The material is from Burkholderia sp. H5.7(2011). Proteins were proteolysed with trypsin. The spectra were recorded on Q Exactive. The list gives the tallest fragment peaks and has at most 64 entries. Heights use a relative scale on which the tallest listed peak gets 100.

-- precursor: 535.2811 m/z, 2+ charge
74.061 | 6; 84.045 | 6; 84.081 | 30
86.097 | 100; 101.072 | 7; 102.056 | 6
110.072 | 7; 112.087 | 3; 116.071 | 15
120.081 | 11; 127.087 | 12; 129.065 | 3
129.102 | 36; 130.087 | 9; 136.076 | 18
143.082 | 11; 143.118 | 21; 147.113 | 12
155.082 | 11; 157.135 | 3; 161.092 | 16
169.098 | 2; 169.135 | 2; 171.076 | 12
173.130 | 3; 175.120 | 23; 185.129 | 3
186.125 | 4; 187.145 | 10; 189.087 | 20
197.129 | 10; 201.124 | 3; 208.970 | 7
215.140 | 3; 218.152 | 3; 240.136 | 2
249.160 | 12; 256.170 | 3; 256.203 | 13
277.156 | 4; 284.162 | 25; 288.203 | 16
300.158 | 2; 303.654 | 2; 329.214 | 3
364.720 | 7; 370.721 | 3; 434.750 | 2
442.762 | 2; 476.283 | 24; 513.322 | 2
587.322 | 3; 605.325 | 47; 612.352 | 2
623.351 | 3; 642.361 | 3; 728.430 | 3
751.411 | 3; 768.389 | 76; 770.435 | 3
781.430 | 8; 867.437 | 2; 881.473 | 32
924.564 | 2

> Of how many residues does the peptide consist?
Peptide length = 9 residues.

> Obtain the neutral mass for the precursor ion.
1068.548 Da = 2 × (m/z − 1.00728).

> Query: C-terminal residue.
R, that is, arginine.

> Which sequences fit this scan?
STLYESTLR
Estimated probability: 0.99

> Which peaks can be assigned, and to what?
86.097 immonium L/I, 768.389 y6, 605.325 y5, 881.473 y7, 284.162 b3-H2O, 476.283 y4, 175.120 y1, 189.087 b2, 136.076 immonium Y, 161.092 a2, 288.203 y2, 171.076 b2-H2O, 249.160 int. LY-CO, 187.145 int. TL-CO, 197.129 int. TL-H2O, 84.045 immonium E-H2O, 102.056 immonium E, 74.061 immonium T, 277.156 int. LY, 215.140 int. TL, 112.087 immonium R-NH3